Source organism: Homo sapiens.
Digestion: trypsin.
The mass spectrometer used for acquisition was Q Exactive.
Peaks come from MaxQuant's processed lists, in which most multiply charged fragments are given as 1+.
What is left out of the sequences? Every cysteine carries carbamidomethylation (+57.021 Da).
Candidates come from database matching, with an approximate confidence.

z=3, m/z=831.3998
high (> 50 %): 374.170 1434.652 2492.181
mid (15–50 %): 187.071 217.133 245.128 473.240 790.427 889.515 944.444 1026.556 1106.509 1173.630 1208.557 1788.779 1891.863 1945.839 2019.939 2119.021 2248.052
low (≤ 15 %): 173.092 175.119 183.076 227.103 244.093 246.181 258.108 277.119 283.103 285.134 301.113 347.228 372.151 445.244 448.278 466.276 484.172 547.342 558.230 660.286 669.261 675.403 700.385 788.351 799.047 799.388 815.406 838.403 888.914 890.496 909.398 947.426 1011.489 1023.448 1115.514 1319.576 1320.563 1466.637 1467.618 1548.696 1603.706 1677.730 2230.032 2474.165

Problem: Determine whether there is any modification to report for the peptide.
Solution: Negative.

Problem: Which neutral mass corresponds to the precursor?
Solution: 2491.178 Da, obtained as 3 × (m/z − 1.00728).

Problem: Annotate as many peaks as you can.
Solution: y2 = 246.181 | y3 = 347.228 | y4 = 448.278 | y5 = 547.342 | y6 = 675.403 | y7 = 790.427 | y8 = 889.515 | y8++ = 445.244 | y9 = 1026.556 | y10 = 1173.630 | y14++ = 838.403 | y15++ = 888.914 | y16 = 1891.863 | y17 = 2019.939 | y18 = 2119.021 | y19 = 2248.052 | y20+++ = 799.047 | b2 = 245.128 | b3 = 374.170 | b4 = 473.240 | b11 = 1319.576 | b11++ = 660.286 | b12 = 1466.637 | b13 = 1603.706 | b15++ = 909.398 | b16 = 1945.839 | y19-H2O = 2230.032 | b7-H2O = 799.388 | b19-NH3++ = 1115.514 | a2 = 217.133 | parent = 2492.181 | internal-DQ = 244.093 | internal-FE = 277.119 | internal-FH = 285.134

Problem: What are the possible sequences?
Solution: PFEVKDTEEEDFHVDQVTTVK
Reliability: high